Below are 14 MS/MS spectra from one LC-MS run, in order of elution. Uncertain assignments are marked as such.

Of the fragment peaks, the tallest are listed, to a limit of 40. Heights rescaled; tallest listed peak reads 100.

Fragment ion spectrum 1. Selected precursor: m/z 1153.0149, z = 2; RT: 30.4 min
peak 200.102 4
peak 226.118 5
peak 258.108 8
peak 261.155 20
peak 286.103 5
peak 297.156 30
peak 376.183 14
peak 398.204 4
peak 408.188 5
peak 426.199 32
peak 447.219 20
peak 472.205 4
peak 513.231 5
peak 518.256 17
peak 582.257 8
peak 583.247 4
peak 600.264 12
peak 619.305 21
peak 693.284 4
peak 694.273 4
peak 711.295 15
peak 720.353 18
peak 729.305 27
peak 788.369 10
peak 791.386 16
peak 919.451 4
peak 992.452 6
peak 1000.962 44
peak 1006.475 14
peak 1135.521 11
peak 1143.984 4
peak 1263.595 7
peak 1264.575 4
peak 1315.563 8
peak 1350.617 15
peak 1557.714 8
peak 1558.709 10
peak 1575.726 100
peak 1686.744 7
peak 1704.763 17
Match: SSEPAQEPQSQESQATTAADNK picked at isotope +1, 99%
Elemental formula: C91H146N28O42
Calculated mass: 2303.0149 Da
Fragment matches:
261.155	y2
376.183	y3
447.219	y4
518.256	y5
619.305	y6
720.353	y7
791.386	y8
919.451	y9
1006.475	y10
1135.521	y11
1263.595	y12
1350.617	y13
1575.726	y15
788.369	y15++
1704.763	y16
1000.962	y19++
472.205	b5
600.264	b6
729.305	b7
1557.714	y15-H2O
1558.709	y15-NH3
1686.744	y16-H2O
992.452	y19-NH3++
286.103	b3-H2O
582.257	b6-H2O
711.295	b7-H2O
200.102	int. AQ
226.118	int. PQ
258.108	int. QE
297.156	int. PAQ
426.199	int. EPAQ

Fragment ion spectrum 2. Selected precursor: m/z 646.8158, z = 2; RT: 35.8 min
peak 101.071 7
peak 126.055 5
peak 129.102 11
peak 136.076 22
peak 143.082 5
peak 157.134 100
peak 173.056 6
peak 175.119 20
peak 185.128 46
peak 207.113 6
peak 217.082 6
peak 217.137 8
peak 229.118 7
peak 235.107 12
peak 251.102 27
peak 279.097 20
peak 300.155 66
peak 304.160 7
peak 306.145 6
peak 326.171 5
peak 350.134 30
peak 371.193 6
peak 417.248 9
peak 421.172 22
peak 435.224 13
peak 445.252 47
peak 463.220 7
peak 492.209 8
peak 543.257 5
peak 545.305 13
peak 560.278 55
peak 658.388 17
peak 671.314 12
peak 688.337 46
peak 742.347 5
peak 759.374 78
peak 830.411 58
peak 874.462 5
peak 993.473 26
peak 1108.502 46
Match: AIDYAAQN[Deamidated]GNVR, 98%
Elemental formula: C54H85N17O20
Calculated mass: 1291.6157 Da
Mass error: +1.1 ppm
Fragment matches:
175.119	y1
445.252	y4
560.278	y5
688.337	y6
759.374	y7
830.411	y8
993.473	y9
1108.502	y10
185.128	b2
300.155	b3
463.220	b4
543.257	y5-NH3
671.314	y6-NH3
742.347	y7-NH3
157.134	a2
435.224	a4
143.082	int. AA
173.056	int. N[Deamidated]G
207.113	int. YA-CO
229.118	int. ID
235.107	int. YA
251.102	int. DY-CO
279.097	int. DY
306.145	int. YAA
350.134	int. DYA
421.172	int. DYAA
101.071	Imm-Q
136.076	Imm-Y

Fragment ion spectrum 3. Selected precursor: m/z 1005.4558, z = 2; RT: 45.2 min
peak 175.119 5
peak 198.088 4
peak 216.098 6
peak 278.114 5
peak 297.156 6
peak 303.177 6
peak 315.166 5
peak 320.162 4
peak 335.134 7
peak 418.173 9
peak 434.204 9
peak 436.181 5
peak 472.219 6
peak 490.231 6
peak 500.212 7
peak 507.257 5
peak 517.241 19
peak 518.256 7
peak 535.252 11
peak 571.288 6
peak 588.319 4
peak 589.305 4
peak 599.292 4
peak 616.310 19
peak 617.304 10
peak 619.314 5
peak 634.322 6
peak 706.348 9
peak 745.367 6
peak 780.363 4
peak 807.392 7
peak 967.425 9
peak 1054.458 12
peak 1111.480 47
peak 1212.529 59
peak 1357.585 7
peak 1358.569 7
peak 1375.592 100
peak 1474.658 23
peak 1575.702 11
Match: VGYNTVYTGSC[Carbamidomethyl]TSTTNGAR picked at isotope +1, 99%
Elemental formula: C82H129N25O32S
Calculated mass: 2007.8956 Da
Fragment matches:
175.119	y1
303.177	y3
619.314	y6
706.348	y7
807.392	y8
967.425	y9
1054.458	y10
1111.480	y11
1212.529	y12
1375.592	y13
1474.658	y14
1575.702	y15
320.162	b3
434.204	b4
535.252	b5
634.322	b6
1357.585	y13-H2O
1358.569	y13-NH3
517.241	b5-H2O
616.310	b6-H2O
780.363	b7-NH3
507.257	a5
198.088	int. NT-H2O
216.098	int. NT
278.114	int. YN
297.156	int. NTV-H2O
315.166	int. NTV
335.134	int. GYN
436.181	int. GYNT

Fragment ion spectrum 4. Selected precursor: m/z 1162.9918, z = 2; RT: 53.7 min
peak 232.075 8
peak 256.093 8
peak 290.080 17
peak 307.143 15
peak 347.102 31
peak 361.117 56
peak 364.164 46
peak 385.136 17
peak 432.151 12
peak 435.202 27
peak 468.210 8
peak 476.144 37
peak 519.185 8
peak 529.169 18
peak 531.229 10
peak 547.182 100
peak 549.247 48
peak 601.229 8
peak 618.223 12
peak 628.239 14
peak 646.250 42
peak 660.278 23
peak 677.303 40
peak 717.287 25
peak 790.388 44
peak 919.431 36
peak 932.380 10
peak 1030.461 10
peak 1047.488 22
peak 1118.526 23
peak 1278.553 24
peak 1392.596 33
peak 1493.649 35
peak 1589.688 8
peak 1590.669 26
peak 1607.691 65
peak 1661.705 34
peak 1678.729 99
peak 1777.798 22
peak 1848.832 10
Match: DAC[Carbamidomethyl]EAVANTNC[Carbamidomethyl]AQELQNAGC[Carbamidomethyl]K picked at isotope +1, 99%
Elemental formula: C89H146N30O37S3
Calculated mass: 2322.9627 Da
Fragment matches:
307.143	y2
364.164	y3
435.202	y4
549.247	y5
677.303	y6
790.388	y7
919.431	y8
1047.488	y9
1118.526	y10
1278.553	y11
1392.596	y12
1493.649	y13
1607.691	y14
1678.729	y15
1777.798	y16
1848.832	y17
347.102	b3
476.144	b4
547.182	b5
646.250	b6
717.287	b7
932.380	b9
660.278	y6-NH3
1030.461	y9-NH3
1589.688	y14-H2O
1590.669	y14-NH3
1661.705	y15-NH3
529.169	b5-H2O
628.239	b6-H2O
519.185	a5
232.075	int. AC[Carbamidomethyl]
290.080	int. C[Carbamidomethyl]E
361.117	int. AC[Carbamidomethyl]E

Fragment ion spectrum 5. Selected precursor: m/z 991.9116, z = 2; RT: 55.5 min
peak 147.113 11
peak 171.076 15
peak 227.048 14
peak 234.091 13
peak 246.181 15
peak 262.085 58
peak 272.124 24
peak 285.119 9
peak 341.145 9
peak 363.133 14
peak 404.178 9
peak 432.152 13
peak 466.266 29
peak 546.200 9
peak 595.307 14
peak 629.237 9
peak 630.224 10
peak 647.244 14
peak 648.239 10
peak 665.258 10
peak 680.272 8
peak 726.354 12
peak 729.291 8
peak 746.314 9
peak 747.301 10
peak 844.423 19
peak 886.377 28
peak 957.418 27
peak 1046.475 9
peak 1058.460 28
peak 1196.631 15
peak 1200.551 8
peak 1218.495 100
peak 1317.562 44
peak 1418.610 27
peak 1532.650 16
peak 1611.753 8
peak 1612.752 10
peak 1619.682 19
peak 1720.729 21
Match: TC[Carbamidomethyl]TSNTVC[Carbamidomethyl]TAC[Carbamidomethyl]MEGYVK picked at isotope +1, 99%
Elemental formula: C78H128N22O30S4
Calculated mass: 1980.8050 Da
Fragment matches:
147.113	y1
246.181	y2
466.266	y4
595.307	y5
726.354	y6
886.377	y7
957.418	y8
1058.460	y9
1218.495	y10
1317.562	y11
1418.610	y12
1532.650	y13
1619.682	y14
1720.729	y15
262.085	b2
363.133	b3
665.258	b6
432.152	b4-H2O
546.200	b5-H2O
647.244	b6-H2O
746.314	b7-H2O
747.301	b7-NH3
234.091	a2
404.178	int. TSNT

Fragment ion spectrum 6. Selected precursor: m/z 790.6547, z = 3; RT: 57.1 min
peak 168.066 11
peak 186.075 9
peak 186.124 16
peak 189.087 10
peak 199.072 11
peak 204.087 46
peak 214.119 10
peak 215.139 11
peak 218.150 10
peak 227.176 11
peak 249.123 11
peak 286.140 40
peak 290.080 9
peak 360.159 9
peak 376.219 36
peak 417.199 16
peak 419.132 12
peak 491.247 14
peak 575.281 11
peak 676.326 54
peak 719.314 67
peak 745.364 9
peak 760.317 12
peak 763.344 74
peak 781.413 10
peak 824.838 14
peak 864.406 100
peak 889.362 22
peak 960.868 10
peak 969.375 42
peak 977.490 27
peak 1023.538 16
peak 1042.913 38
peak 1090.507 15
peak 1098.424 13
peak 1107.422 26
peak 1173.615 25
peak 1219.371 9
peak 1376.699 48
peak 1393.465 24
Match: GVEFC[Carbamidomethyl]EEC[Carbamidomethyl]SGSELTSGQDGTAK plus a sodium ion in place of a proton (+21.982 Da), site not determined, 90%
Fragment matches:
218.150	y2
376.219	y4
491.247	y5
676.326	y7
864.406	y9
977.490	y10
824.838	y16++
889.362	y17++
969.375	y18++
1042.913	y19++
286.140	b3
1393.465	b12
960.868	y18-NH3++
1098.424	y20-H2O++
189.087	int. TS
215.139	int. LT
290.080	int. C[Carbamidomethyl]E

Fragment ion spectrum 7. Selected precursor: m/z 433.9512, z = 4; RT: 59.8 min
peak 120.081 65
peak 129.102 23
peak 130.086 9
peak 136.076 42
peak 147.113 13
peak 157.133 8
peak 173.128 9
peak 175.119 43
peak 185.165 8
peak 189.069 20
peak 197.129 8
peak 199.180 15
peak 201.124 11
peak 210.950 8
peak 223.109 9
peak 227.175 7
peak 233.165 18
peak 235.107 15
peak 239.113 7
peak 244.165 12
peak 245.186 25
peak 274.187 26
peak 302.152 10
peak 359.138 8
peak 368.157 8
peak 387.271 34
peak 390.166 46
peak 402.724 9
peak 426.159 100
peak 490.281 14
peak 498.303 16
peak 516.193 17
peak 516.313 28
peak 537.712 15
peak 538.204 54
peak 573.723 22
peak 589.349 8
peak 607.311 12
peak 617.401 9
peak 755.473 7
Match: THEPQDITDAAELVR plus a calcium ion in place of two protons (+37.947 Da), site not determined, 90%
Fragment matches:
175.119	y1
274.187	y2
387.271	y3
516.313	y4
239.113	b2
368.157	b3
538.204	b9++
573.723	b10++
498.303	y4-H2O

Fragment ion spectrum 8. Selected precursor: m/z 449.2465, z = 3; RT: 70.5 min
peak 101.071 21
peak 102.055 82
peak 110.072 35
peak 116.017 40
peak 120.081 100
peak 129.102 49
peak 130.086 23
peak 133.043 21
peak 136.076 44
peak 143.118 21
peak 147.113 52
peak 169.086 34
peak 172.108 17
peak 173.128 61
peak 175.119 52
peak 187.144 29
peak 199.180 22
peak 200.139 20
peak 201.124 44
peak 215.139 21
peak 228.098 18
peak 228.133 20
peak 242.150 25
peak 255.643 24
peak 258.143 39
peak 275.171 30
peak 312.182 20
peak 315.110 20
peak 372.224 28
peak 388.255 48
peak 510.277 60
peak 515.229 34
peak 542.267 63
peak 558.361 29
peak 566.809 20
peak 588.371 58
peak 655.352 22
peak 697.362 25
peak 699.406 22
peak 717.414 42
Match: VTGPC[Carbamidomethyl]IESILQK picked at isotope +1, 99%
Elemental formula: C58H101N15O19S
Calculated mass: 1343.7119 Da
Fragment matches:
147.113	y1
275.171	y2
388.255	y3
588.371	y5
717.414	y6
201.124	b2
258.143	b3
515.229	b5
129.102	y1-H2O
130.086	y1-NH3
699.406	y6-H2O
173.128	a2
315.110	int. GPC[Carbamidomethyl]
101.071	Imm-Q
102.055	Imm-E
133.043	Imm-C(cam)

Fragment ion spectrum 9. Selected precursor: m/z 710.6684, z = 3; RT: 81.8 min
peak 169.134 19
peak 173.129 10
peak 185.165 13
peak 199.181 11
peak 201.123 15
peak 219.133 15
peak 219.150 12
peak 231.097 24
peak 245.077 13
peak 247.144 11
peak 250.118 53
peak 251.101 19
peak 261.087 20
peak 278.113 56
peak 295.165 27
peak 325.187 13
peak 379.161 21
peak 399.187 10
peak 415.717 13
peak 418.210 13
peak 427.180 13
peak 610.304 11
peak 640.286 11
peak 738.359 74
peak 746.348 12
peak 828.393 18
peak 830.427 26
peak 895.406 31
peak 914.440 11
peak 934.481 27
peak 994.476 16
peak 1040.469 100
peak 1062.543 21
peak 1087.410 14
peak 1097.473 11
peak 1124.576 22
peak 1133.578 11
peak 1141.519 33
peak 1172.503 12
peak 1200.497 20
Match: VLEHMQPVQAEDGGVEDYL picked at isotope +1, 90%
Elemental formula: C92H141N23O33S
Calculated mass: 2127.9783 Da
Fragment matches:
295.165	y2
610.304	b5
738.359	b6
418.210	b7++
934.481	b8
1062.543	b9
1133.578	b10
746.348	b14++
185.165	a2
325.187	int. QPV

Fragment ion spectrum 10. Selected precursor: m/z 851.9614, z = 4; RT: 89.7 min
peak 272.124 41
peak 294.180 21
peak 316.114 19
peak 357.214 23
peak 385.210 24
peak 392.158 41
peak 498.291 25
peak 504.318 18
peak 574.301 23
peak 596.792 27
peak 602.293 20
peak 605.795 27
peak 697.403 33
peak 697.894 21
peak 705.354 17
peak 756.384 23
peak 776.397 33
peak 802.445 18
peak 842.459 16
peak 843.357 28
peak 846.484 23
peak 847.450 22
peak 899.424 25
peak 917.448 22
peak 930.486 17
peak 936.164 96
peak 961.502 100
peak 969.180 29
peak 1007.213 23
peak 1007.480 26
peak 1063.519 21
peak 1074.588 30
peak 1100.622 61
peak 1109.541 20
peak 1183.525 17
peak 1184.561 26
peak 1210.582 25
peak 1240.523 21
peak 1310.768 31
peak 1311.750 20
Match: VGDIIVPDVYHTVLRNPDAFGPGKSLPIEQR picked at isotope +2, 60%
Fragment matches:
842.459	y7
936.164	y25+++
969.180	y26+++
272.124	b3
385.210	b4
498.291	b5
357.214	a4

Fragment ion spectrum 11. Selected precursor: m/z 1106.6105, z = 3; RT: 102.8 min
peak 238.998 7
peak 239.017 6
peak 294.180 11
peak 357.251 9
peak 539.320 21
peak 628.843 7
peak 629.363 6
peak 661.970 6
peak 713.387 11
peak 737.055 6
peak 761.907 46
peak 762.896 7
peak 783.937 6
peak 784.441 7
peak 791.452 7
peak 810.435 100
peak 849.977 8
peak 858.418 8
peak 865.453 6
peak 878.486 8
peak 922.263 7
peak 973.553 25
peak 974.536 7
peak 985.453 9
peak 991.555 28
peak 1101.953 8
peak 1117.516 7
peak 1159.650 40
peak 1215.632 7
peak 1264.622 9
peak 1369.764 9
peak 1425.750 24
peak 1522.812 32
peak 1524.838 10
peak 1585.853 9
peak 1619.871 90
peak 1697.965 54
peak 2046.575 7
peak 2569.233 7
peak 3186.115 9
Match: LAQDIIHSLPAPITNLPPPITDINDQTAPLK picked at isotope +1, 85%
Elemental formula: C150H246N38O46
Calculated mass: 3315.8078 Da
Fragment matches:
357.251	y3
1215.632	y11
1425.750	y13
713.387	y13++
1522.812	y14
761.907	y14++
1619.871	y15
810.435	y15++
974.536	y18++
791.452	b7
878.486	b8
991.555	b9
1159.650	b11
628.843	b12++
1369.764	b13
1697.965	b16
1585.853	b30++
973.553	b9-H2O
783.937	b15-H2O++
784.441	b15-NH3++
539.320	int. PITNL

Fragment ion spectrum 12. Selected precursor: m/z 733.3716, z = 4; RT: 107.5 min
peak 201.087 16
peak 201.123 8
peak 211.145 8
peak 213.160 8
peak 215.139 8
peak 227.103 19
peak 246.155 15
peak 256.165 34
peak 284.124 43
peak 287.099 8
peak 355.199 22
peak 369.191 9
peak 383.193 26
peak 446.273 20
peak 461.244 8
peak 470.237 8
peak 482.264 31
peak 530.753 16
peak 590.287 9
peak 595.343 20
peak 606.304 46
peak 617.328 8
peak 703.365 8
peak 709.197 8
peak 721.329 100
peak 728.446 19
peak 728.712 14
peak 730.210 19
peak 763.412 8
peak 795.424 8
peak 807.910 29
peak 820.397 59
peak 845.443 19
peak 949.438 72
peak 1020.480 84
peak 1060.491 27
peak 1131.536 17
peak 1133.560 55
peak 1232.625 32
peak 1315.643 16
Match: ALAPTYVELGDNAPEGVVIAEVDC[Carbamidomethyl]TVAR picked at isotope +1, 90%
Elemental formula: C127H205N33O44S
Calculated mass: 2928.4539 Da
Fragment matches:
246.155	y2
446.273	y4
606.304	y5
721.329	y6
820.397	y7
949.438	y8
1020.480	y9
1133.560	y10
1232.625	y11
807.910	y15++
256.165	b3
617.328	b6
845.443	b8
1315.643	b13
201.087	int. AE
201.123	int. TV
213.160	int. VI
227.103	int. PE
284.124	int. PEG
287.099	int. GDN
383.193	int. PEGV
482.264	int. PEGVV
595.343	int. PEGVVI
703.365	int. PTYVEL

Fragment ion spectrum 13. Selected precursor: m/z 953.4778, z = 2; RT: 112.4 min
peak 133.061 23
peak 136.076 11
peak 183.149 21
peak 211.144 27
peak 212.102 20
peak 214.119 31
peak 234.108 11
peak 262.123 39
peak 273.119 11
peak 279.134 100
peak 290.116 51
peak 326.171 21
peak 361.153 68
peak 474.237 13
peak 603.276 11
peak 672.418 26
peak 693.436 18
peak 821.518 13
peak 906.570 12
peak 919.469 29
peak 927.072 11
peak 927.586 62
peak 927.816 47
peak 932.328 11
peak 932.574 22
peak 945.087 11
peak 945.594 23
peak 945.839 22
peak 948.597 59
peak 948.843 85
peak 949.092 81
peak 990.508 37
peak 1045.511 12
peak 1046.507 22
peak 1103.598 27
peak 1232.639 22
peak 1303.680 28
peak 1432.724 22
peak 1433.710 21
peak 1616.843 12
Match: TM[Carbamidomethyl]ALEAEIASLQESLDK, 35%; [Carbamidomethyl]-TMALEAEIASLQESLDK, 30%
Fragment matches, assuming the first:
919.469	y8
990.508	y9
1103.598	y10
1232.639	y11
1303.680	y12
1432.724	y13
1616.843	y15
290.116	b2
361.153	b3
474.237	b4
603.276	b5
262.123	a2

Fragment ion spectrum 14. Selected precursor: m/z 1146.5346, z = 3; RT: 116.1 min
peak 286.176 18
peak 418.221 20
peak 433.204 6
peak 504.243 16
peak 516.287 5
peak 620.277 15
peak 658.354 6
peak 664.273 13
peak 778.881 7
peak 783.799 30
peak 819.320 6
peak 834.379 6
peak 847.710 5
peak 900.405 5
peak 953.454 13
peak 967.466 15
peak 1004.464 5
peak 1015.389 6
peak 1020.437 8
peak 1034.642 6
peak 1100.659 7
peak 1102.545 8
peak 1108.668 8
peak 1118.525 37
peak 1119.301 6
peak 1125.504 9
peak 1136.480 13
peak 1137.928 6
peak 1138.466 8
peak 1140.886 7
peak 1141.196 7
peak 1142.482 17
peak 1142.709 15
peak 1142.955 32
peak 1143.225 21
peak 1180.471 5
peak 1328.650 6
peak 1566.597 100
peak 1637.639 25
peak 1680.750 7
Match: TALM[Oxidation]VAADLGNAEAVELLAPC[Carbamidomethyl]EC[Carbamidomethyl]GEVDSDGWR picked at isotope +2, 85%; TALM[Oxidation]VAADLGN[Deamidated]AEAVELLAPC[Carbamidomethyl]EC[Carbamidomethyl]GEVDSDGWR picked at isotope +1, 5%
Elemental formula: C143H227N39O53S3
Calculated mass: 3434.5429 Da
Fragment matches, assuming the first:
418.221	y3
620.277	y5
834.379	y7
1020.437	y9
1180.471	y10
1566.597	y13
783.799	y13++
1637.639	y14
819.320	y14++
286.176	b3

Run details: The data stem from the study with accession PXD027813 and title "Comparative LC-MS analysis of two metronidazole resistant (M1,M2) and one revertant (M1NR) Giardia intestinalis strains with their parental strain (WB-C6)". Sample organism: Giardia lamblia ATCC 50803. Experimental condition: material: trophozoite cells; medium: TYI-S-33; strain: WB-C6; genotype: parental, metronidazole sensitive. For digestion, trypsin was used. Spectra were acquired by HCD fragmentation; the instrument was Q Exactive Plus.